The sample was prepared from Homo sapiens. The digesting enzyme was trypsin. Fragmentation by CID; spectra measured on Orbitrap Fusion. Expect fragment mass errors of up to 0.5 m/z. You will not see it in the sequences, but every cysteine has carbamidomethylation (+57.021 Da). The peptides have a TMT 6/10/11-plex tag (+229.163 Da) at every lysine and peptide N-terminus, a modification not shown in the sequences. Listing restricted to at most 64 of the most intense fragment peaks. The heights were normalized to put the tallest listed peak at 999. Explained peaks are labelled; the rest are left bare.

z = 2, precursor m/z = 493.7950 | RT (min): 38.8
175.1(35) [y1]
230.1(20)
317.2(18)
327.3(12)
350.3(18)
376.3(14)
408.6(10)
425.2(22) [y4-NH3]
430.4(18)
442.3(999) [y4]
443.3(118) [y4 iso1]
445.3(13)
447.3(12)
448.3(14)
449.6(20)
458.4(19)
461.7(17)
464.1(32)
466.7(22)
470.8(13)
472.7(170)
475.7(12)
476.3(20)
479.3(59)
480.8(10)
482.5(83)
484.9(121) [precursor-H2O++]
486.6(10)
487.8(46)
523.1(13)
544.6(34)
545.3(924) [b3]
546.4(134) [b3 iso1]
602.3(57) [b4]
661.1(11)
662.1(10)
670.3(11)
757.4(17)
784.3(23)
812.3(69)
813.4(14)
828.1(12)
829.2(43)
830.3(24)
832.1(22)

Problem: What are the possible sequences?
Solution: SIDGPIR (fairly confident)